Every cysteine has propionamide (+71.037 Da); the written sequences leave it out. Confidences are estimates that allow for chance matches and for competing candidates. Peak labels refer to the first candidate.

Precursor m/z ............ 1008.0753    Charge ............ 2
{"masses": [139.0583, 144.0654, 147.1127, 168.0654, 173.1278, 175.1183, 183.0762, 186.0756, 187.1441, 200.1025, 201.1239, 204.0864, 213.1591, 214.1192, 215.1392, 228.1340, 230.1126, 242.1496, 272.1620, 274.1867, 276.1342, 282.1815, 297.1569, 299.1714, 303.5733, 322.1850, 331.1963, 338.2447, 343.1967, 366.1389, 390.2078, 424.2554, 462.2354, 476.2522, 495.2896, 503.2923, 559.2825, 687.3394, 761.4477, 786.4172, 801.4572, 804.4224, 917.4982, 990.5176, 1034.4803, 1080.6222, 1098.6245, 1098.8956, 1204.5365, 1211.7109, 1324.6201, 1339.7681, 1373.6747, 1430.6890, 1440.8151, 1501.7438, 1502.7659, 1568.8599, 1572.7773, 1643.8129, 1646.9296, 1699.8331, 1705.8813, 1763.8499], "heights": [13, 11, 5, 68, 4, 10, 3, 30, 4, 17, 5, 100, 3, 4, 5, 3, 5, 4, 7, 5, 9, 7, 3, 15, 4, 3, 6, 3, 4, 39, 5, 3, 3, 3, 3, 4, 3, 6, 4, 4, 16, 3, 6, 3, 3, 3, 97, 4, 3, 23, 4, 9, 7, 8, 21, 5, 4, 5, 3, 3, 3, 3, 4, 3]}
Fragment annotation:
175.1183: y1+
390.2078: y3+
503.2923: y4+
801.4572: y8+
1098.6245: y11+
1211.7109: y12+
1339.7681: y13+
1440.8151: y14+
1568.8599: y15+
804.4224: b7+
917.4982: b8+
1080.6222: y11-H2O+
282.1815: b3-H2O+
786.4172: b7-H2O+
242.1496: LGA internal
299.1714: LGAG internal
343.1967: TQL internal
476.2522: SLFQ internal
Likeliest peptide: VSLFQTQLPSLGAGLLQSR [highly likely, 90%]
Modifications: none
Precursor error: +7.4 ppm
Bonds covered: 9 of 18
Protein match: SEC24 homolog B, COPII coat complex component (SEC24B, E1BPR4)
Measured neutral mass: 2014.136 Da

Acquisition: Organism: Bos taurus. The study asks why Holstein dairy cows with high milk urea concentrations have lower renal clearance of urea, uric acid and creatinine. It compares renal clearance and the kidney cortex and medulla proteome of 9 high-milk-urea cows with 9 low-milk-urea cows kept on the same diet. Sample details: strain: German Holstein; material: kidney cortex and medulla; medium: total mixed ration, 15% crude protein. The proteins were cleaved with trypsin. Spectra from Q Exactive HF.